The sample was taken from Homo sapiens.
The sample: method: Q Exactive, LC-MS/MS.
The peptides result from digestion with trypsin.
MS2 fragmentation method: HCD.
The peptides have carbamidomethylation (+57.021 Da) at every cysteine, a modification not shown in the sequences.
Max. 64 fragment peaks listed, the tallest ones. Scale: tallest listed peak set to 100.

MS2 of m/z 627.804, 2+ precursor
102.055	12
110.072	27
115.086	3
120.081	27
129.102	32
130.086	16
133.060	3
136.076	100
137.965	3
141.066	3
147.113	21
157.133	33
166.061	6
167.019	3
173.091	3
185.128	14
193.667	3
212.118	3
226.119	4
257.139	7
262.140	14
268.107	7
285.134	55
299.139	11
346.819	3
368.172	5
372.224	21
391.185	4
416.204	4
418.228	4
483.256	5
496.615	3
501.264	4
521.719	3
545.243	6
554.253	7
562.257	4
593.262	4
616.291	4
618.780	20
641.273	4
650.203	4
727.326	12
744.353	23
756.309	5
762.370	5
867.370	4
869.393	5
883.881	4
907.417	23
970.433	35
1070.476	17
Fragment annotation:
y_1	147.113
y_3	372.224
y_4	501.264
y_5	616.291
y_6	744.353
y_7	907.417
y_8	1070.476
b_2	185.128
y_1-H2O	129.102
y_1-NH3	130.086
y_4-H2O	483.256
y_6-NH3	727.326
a_2	157.133
internal PQ	226.119
imm(E)	102.055
imm(Y)	136.076
Proposed peptide: ALYYQDEPQK (99%)
Mods: none; Intensity explained: 52%; Bonds covered: 7 of 9; Protein: RNA-binding protein 41 (RBM41, Q96IZ5); Location: 170-179; Neutral mass: 1253.593 Da